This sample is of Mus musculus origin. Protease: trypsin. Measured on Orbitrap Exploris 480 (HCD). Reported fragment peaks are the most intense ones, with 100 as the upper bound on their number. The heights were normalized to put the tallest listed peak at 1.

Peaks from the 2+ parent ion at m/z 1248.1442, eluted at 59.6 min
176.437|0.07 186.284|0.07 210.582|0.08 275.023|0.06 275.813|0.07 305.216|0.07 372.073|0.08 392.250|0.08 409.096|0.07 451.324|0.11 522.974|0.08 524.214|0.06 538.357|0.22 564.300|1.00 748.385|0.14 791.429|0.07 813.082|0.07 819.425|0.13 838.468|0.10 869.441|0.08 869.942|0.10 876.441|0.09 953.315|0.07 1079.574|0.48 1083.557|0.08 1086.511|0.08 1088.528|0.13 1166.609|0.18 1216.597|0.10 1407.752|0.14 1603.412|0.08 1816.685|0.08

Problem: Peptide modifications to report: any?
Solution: Yep: a TMTpro tag on the N-terminus and a TMTpro tag on K21.

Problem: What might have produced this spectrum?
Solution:
1) [+304.2071]-SGDPSAGPDAGLSPGSQGDSK[+304.2071] | 99%

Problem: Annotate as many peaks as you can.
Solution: 305.216 tag ion | 392.250 b1 | 451.324 y1 | 538.357 y2 | 564.300 b3 | 748.385 b5 | 791.429 a6 | 819.425 b6 | 838.468 y5 | 876.441 b7 | 1079.574 y8 | 1088.528 b9 | 1166.609 y9 | 1216.597 b11 | 1407.752 y12